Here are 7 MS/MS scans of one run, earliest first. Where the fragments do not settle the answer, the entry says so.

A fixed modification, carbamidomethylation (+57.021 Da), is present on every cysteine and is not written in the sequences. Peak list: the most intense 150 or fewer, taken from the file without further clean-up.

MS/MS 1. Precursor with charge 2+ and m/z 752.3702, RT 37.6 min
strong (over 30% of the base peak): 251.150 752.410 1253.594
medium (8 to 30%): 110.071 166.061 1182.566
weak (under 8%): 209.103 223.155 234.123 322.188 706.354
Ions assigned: 706.354 [y6]; 1182.566 [y10]; 1253.594 [y11]; 251.150 [b2]; 322.188 [b3]; 223.155 [a2]; 209.103 [int(HA)]; 110.071 [Imm-H]
Candidate peptides:
- LHATNNFPEFTGR (0.90)
Intensity explained: 48% | Cleavages seen: 3 of 12 | Order not fixed by the main ion series: L1-H2, T4-F7, P8-R13

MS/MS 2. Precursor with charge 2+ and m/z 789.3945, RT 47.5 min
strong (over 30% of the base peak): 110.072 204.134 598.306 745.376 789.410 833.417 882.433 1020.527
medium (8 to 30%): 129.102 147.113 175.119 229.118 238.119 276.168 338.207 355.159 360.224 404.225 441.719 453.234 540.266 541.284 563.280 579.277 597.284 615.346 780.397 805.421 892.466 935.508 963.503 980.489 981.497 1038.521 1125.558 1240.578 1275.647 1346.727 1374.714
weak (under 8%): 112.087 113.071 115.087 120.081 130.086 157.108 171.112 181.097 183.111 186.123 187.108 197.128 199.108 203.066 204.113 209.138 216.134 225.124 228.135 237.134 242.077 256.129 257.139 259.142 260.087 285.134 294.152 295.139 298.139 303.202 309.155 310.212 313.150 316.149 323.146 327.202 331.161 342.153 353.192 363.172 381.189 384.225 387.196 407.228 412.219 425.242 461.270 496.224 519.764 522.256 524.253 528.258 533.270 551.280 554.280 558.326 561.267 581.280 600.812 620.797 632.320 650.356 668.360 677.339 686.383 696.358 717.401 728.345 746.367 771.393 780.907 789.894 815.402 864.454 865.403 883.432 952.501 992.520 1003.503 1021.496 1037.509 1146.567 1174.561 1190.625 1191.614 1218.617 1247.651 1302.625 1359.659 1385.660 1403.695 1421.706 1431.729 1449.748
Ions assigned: 175.119 [y1]; 276.168 [y2]; 404.225 [y3]; 541.284 [y4]; 598.306 [y5]; 745.376 [y6]; 882.433 [y7]; 441.719 [y7(2+)]; 1038.521 [y9]; 519.764 [y9(2+)]; 1125.558 [y10]; 563.280 [y10(2+)]; 1240.578 [y11]; 620.797 [y11(2+)]; 677.339 [y12(2+)]; 225.124 [b2]; 338.207 [b3]; 453.234 [b4]; 540.266 [b5]; 597.284 [b6]; 696.358 [b7]; 833.417 [b8]; 980.489 [b9]; 1037.509 [b10]; 1174.561 [b11]; 1302.625 [b12]; 157.108 [y1-H2O]; 259.142 [y2-NH3]; 387.196 [y3-NH3]; 524.253 [y4-NH3]; 581.280 [y5-NH3]; 728.345 [y6-NH3]; 865.403 [y7-NH3]; 963.503 [y8-H2O]; 1020.527 [y9-H2O]; 1021.496 [y9-NH3]; 554.280 [y10-H2O(2+)]; 522.256 [b5-H2O]; 579.277 [b6-H2O]; 815.402 [b8-H2O]; 1385.660 [b13-H2O]; 197.128 [a2]; 310.212 [a3]; 425.242 [a4]; 668.360 [a7]; 805.421 [a8]; 1146.567 [a11]; 780.397 [precursor-H2O(2+)]; 203.066 [int(DS)]; 209.138 [int(VH-CO)]; 229.118 [int(LD)]; 237.134 [int(VH)]; 242.077 [int(DSG-H2O)]; 257.139 [int(HF-CO)]; 260.087 [int(DSG)]; 285.134 [int(HF)]; 298.139 [int(LDS-H2O)]; 316.149 [int(LDS)]; 323.146 [int(GHQ)]; 342.153 [int(HFG)]; 381.189 [int(SGVH)]; 110.072 [Imm-H]; 112.087 [Imm-R-NH3]; 120.081 [Imm-F]; 883.432 [y7 M+1]; 981.497 [b9 M+1]
Candidate peptides:
- (pyro)-QLLDSGVHFGHQTR (0.99)
Intensity explained: 66% | Cleavages seen: 12 of 13 | Order not fixed by the main ion series: Q1-L2

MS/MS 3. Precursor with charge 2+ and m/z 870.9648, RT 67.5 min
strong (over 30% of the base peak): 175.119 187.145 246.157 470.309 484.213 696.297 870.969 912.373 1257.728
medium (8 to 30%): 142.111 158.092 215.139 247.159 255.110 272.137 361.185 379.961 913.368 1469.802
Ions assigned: 175.119 [y1]; 1257.728 [y12]; 1469.802 [y14]; 272.137 [b2]; 484.213 [b4]; 158.092 [y1-NH3]; 255.110 [b2-NH3]; 870.969 [precursor(2+)]; 187.145 [int(LT-CO)]; 215.139 [int(LT)]
Candidate peptides:
- DRPDGLTLGETIQGLR (0.60)

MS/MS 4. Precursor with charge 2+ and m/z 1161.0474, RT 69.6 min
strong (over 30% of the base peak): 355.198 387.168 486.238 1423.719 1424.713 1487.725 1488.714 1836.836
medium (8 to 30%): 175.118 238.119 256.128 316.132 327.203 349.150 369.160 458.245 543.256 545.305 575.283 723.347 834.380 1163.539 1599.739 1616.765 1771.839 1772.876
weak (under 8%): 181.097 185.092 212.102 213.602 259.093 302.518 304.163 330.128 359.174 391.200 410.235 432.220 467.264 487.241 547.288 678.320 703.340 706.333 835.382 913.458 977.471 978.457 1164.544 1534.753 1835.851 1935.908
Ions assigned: 175.118 [y1]; 304.163 [y2]; 432.220 [y3]; 545.305 [y4]; 977.471 [y8]; 1163.539 [y10]; 1487.725 [y13]; 1835.851 [y16]; 316.132 [b3]; 387.168 [b4]; 486.238 [b5]; 543.256 [b6]; 706.333 [b7]; 834.380 [b8]; 1423.719 [y13-CH4SO]; 369.160 [b4-H2O]; 359.174 [a4]; 458.245 [a5]; 238.119 [int(PSA-H2O)]; 256.128 [int(PSA)]; 349.150 [int(GYQ)]; 355.198 [int(PSAV)]; 391.200 [int(AVGY)]; 575.283 [int(PSAVGY)]; 487.241 [b5 M+1]; 835.382 [b8 M+1]; 1164.544 [y10 M+1]; 1424.713 [y13-CH4SO M+1]
Candidate peptides:
- MPSAVGYQPNLADEM(ox)GVLQER (0.99)
Intensity explained: 64% | Cleavages seen: 12 of 20 | Order not fixed by the main ion series: M1-S3, P9-L11, A12-D13, E14-V17

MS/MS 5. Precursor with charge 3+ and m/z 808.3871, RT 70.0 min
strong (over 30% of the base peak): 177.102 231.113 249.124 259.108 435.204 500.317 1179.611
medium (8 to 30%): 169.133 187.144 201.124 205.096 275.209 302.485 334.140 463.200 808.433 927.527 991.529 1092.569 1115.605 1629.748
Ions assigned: 275.209 [y2]; 500.317 [y4]; 991.529 [y9]; 1092.569 [y10]; 1179.611 [y11]; 1629.748 [y15]; 334.140 [b3]; 927.527 [y9-CH4SO]; 1115.605 [y11-CH4SO]; 259.108 [b2-H2O]; 463.200 [b4-H2O]; 249.124 [a2]; 177.102 [int(FG-CO)]; 201.124 [int(VT)]; 205.096 [int(FG)]
Candidate peptides:
- EFGFVTLDDGYSTGSSIM(ox)PQKK (0.90)
Intensity explained: 76% | Cleavages seen: 7 of 21 | Order not fixed by the main ion series: E1-G3, F4-L7, D8-Y11, G14-M18, P19-Q20

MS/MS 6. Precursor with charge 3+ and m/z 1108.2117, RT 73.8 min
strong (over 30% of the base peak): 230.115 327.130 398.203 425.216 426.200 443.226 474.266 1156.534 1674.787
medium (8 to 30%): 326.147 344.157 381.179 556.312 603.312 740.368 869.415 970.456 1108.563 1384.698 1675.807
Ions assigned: 474.266 [y4]; 603.312 [y5]; 740.368 [y6]; 869.415 [y7]; 970.456 [y8]; 1156.534 [y9]; 1674.787 [y14]; 230.115 [b2]; 344.157 [b3]; 443.226 [b4]; 556.312 [b5]; 326.147 [b3-H2O]; 327.130 [b3-NH3]; 425.216 [b4-H2O]; 426.200 [b4-NH3]
Candidate peptides:
- QTNVIEGEAGGITQHIGAYQVWTEHEGIER (0.90)
Intensity explained: 80% | Cleavages seen: 11 of 29 | Order not fixed by the main ion series: Q1-T2, E6-I16, G17-V21, G27-R30

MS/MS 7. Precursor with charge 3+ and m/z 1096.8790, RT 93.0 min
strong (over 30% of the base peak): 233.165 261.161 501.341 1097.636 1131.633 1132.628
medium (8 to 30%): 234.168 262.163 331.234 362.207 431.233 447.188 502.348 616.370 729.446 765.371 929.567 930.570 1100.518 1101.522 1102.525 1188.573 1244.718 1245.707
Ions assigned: 331.234 [y3]; 501.341 [y5]; 616.370 [y6]; 729.446 [y7]; 929.567 [y9]; 1131.633 [y11]; 1244.718 [y12]; 261.161 [b2]; 362.207 [b3]; 1188.573 [b11]; 431.233 [b4-H2O]; 233.165 [a2]; 234.168 [a2 M+1]; 262.163 [b2 M+1]; 502.348 [y5 M+1]; 930.570 [y9 M+1]; 1132.628 [y11 M+1]
Candidate peptides:
- LFTSESVTEGHPDKICDQISDSILDGLIAK (0.90)
Intensity explained: 78% | Cleavages seen: 10 of 29 | Order not fixed by the main ion series: L1-F2, S4-H11, P12-Q18, S20-D21, S22-I23, G26-L27, I28-K30

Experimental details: The sample was taken from Microbacterium sp. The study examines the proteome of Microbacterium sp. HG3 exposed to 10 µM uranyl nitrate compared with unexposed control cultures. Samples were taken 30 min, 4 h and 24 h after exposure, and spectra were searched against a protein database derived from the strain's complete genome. Sample details: strain: HG3. The protease used was trypsin. The spectra were recorded on Q Exactive HF.